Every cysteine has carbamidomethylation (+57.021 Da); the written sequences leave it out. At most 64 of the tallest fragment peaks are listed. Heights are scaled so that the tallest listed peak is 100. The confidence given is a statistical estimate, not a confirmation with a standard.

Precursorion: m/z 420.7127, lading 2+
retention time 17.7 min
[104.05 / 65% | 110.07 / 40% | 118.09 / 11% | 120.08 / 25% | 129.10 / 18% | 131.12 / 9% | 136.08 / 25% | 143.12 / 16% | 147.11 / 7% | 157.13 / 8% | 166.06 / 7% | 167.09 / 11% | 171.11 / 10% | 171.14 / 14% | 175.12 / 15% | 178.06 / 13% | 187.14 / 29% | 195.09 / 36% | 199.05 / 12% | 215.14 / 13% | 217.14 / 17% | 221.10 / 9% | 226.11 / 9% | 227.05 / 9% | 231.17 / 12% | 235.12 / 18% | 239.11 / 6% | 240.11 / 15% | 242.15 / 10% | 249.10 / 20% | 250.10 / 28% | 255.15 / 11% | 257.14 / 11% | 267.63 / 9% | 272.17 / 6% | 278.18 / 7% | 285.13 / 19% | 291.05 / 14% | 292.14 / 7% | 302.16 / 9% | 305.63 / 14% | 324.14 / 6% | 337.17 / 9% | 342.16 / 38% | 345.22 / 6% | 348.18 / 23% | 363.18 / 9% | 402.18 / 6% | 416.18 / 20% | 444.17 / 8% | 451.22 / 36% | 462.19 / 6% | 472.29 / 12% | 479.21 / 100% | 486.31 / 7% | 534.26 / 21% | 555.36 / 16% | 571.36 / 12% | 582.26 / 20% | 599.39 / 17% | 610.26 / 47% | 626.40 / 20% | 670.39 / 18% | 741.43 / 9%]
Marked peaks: 118.09: y1+ +V | 231.17: y2+ +I | 195.09: b2+ +GH | 342.16: b3+ +F | 479.21: b4+ +H | 240.11: b4++ | 610.26: b5+ +M | 305.63: b5++ | 324.14: b3-H2O+ | 167.09: a2+ | 451.22: a4+ | 582.26: a5+ | 416.18: FHM internal | 104.05: immonium M | 110.07: immonium H | 120.08: immonium F
Top hit: GHFHMIV (very likely, 90%)
Chemical formula: C39H57N11O8S
Species: Homo sapiens
Order not shown by the fragments: G1-H2

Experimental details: This one is from Homo sapiens. The sample: material: sperm; extract: acid-extracted protamines, gel bands of protamine 1 and 2. Protease used: trypsin. Which instrument? Orbitrap Fusion Lumos.